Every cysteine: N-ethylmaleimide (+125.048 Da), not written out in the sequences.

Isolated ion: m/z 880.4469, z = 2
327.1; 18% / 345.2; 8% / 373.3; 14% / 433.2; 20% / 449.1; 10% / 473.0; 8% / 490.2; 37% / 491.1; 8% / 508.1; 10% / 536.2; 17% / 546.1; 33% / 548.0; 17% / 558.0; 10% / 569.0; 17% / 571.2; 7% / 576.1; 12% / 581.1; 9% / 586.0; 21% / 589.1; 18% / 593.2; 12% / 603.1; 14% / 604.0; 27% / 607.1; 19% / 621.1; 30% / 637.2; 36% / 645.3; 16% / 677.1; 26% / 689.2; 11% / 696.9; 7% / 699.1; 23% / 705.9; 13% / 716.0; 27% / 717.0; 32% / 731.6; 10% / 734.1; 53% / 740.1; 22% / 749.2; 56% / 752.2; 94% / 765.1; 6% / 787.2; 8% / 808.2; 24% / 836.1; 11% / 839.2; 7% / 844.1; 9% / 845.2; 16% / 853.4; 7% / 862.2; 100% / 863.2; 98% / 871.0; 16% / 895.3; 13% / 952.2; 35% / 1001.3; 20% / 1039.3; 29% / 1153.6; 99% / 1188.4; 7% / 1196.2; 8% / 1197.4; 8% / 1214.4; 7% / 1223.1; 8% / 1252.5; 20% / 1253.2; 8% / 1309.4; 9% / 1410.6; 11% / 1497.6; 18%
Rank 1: VYSGTVNSGSYVLNATK, probability 0.99
Formula: C77H122N20O27
Calculated monoisotopic mass: 1758.8788 Da
Explained intensity: 38%
Bond coverage: 10 of 16
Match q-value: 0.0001
Order taken from the database: V1-Y2, S8-G9, S10-Y11, N14-K17
Interpreted peaks: {"y4": 433.2, "b5-H2O": 490.2, "b5-H2O iso1": 491.1, "b5": 508.1, "y5": 546.1, "b6-H2O": 589.1, "b6": 607.1, "y6": 645.3, "y13++": 677.1, "y14-H2O++": 696.9, "y14++": 705.9, "y15++": 749.2, "b8 or y7": 808.2, "y8": 895.3, "y9 or b10": 952.2, "y10": 1039.3, "y11": 1153.6, "b12-NH3": 1197.4, "b12": 1214.4, "y12": 1252.5, "b13-H2O": 1309.4, "y14": 1410.6, "y15": 1497.6}

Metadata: Protein cleavage by trypsin. Acquisition details: instrument Orbitrap Fusion Lumos, fragmentation CID. The fragment scans are low resolution (about ±0.5 m/z).